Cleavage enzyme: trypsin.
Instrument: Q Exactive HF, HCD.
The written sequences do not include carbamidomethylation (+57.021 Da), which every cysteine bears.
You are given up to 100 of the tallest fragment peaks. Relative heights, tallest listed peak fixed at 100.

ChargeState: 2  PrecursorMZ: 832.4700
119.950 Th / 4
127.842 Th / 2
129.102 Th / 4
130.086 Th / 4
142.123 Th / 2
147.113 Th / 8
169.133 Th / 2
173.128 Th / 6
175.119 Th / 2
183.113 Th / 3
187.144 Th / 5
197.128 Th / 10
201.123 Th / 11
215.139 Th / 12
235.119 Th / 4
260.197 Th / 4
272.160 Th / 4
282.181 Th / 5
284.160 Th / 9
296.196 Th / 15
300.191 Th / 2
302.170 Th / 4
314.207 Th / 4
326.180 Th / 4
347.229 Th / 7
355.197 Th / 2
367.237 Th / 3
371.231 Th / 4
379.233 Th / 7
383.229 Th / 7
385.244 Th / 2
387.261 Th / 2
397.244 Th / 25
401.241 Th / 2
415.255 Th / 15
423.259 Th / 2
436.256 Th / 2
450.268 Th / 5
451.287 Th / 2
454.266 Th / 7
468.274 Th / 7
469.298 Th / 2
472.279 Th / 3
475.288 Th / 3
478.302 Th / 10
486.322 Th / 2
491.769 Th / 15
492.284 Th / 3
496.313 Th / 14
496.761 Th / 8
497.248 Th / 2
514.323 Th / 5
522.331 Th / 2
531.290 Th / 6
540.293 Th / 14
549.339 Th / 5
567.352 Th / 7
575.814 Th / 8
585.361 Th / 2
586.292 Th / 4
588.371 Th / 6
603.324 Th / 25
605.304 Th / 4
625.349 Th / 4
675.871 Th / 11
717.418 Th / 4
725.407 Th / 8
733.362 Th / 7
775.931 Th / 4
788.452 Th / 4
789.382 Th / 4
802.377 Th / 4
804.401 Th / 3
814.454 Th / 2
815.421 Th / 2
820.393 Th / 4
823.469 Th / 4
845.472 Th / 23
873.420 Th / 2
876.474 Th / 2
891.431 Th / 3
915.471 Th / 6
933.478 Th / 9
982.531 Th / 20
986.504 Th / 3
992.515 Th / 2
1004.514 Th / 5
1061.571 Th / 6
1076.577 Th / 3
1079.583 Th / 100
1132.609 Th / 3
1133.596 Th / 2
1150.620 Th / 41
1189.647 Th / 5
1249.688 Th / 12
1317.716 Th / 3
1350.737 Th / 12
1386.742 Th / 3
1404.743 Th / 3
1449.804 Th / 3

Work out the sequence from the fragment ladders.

The 2+ precursor ion, m/z 832.4700, has neutral mass 1662.925 Da.

Reading the y ions from the C-terminus, with water plus a proton (19.018) as the start:
y1 147.113: +128.095 = K
y2 260.197: +113.084 = L/I
y3 347.229: +87.032 = S
y4 475.288: +128.059 = Q
y5 588.371: +113.083 = L/I
y6 717.418: +129.047 = E
y7 788.452: +71.034 = A
y8 845.472: +57.020 = G
y9 982.531: +137.059 = H
y10 1079.583: +97.052 = P
y11 1150.620: +71.037 = A
y12 1249.688: +99.068 = V
y13 1350.737: +101.049 = T
y14 1449.804: +99.067 = V
From the end of the y ladder to the whole peptide (MH+): 214.13 = possibly L/I + T

The b ladder begins at 1.007 (a proton) and is read from the N-terminus:
b2 215.139: +214.132 = possibly L/I + T
b3 314.207: +99.068 = V
b4 415.255: +101.048 = T
b5 514.323: +99.068 = V
b6 585.361: +71.038 = A
b 1076.577: +491.216 = a stretch that the mass alone does not identify
b 1189.647: +113.070 = L/I
b 1317.716: +128.069 = Q
b 1404.743: +87.027 = S
From the last b ion up to MH+ less water: 241.18 = possibly K + L/I

Reading, N- to C-terminus: {214.132}VTVAPHGAELQSLK (unresolved stretches are given as masses). Leu and Ile weigh the same, so both are written L.

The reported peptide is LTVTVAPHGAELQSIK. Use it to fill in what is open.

- LT: calculated 214.132, observed 214.132
Whole peptide: calculated 1662.930 Da, measured 1662.925.

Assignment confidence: almost certain, 99%
Marked peaks:
y1-H2O: 129.102
y1-NH3: 130.086
y1: 147.113
int TV-CO: 173.128
int TV-H2O: 183.113
a2: 187.144
b2-H2O: 197.128
int TV: 201.123
b2: 215.139
int PH: 235.119
y2: 260.197
int TVA: 272.160
int VTV-H2O: 282.181
int TVT-H2O: 284.160
b3-H2O: 296.196
int VTV: 300.191
int TVT: 302.170
b3: 314.207
y3: 347.229
int VTVA: 371.231
a4: 387.261
b4-H2O: 397.244
int TVTV: 401.241
b4: 415.255
y4: 475.288
y9++: 491.769
b5-H2O: 496.313
b5: 514.323
y10-H2O++: 531.290
y10++: 540.293
b6-H2O: 567.352
y11++: 575.814
b6: 585.361
y5: 588.371
int PHGAEL: 605.304
y12++: 625.349
y13++: 675.871
y6: 717.418
y14++: 725.407
y15++: 775.931
y7: 788.452
prec-H2O++: 823.469
y8: 845.472
y9: 982.531
y10-H2O: 1061.571
b11: 1076.577
y10: 1079.583
y11-H2O: 1132.609
y11-NH3: 1133.596
y11: 1150.620
b12: 1189.647
y12: 1249.688
b13: 1317.716
y13: 1350.737
b14-H2O: 1386.742
b14: 1404.743
y14: 1449.804